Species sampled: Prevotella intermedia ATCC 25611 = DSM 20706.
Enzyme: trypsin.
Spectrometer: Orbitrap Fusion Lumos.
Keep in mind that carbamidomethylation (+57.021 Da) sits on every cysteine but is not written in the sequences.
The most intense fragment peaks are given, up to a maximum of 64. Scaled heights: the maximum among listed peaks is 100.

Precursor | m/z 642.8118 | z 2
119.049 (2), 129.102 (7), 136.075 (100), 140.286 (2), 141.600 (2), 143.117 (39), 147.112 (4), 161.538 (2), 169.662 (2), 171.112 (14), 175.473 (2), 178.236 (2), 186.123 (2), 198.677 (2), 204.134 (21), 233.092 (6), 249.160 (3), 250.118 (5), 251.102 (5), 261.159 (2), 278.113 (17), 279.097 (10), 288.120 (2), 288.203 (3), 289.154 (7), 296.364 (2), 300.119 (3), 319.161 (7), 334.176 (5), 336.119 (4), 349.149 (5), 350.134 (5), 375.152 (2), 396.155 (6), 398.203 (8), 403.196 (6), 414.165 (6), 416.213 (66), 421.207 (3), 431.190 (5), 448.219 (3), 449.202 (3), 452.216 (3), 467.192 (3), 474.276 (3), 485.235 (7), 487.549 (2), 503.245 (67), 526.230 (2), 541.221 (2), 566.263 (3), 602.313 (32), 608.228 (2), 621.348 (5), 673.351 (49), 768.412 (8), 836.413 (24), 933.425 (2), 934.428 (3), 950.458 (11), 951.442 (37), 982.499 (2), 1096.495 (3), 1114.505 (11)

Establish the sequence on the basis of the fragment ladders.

At charge 2+, a precursor m/z of 642.8118 gives a neutral mass of 1283.609 Da.

With water plus a proton (19.018) as the starting point, the y ladder from the C-terminus reads:
y1 147.112: +128.094 = K
y2 204.134: +57.022 = G
y3 319.161: +115.027 = D
y4 416.213: +97.052 = P
y5 503.245: +87.032 = S
y6 602.313: +99.068 = V
y7 673.351: +71.038 = A
y8 836.413: +163.062 = Y
y9 951.442: +115.029 = perhaps D
y10 1114.505: +163.063 = Y
Going from the last y ion to the whole peptide (MH+): 170.11 = possibly A + V, or G + L/I (order not shown)

The b series is read from the N-terminus and starts from a proton (1.007):
b2 171.112: +170.105 = possibly A + V, or G + L/I (order not shown)
b3 334.176: +163.064 = Y
b4 449.202: +115.026 = perhaps D

Reading, N- to C-terminus: [170.105]Y[115.026]YAVSPDGK (unresolved stretches are given as masses).

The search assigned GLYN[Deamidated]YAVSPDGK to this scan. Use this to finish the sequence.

170.105: GL, 170.106 by calculation
115.026: N[Deamidated], 115.027 by calculation
Peptide mass: 1283.603 Da (calculated).

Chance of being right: 99%
What each peak is: 147.112 y1+ | 204.134 y2+ | 319.161 y3+ | 416.213 y4+ | 503.245 y5+ | 602.313 y6+ | 673.351 y7+ | 836.413 y8+ | 951.442 y9+ | 1114.505 y10+ | 171.112 b2+ | 334.176 b3+ | 449.202 b4+ | 129.102 y1-H2O+ | 186.123 y2-H2O+ | 398.203 y4-H2O+ | 485.235 y5-H2O+ | 933.425 y9-H2O+ | 1096.495 y10-H2O+ | 431.190 b4-H2O+ | 143.117 a2+ | 421.207 a4+ | 251.102 internal YN[Deamidated]-CO | 279.097 internal YN[Deamidated] | 300.119 internal SPD | 350.134 internal N[Deamidated]YA | 136.075 imm Y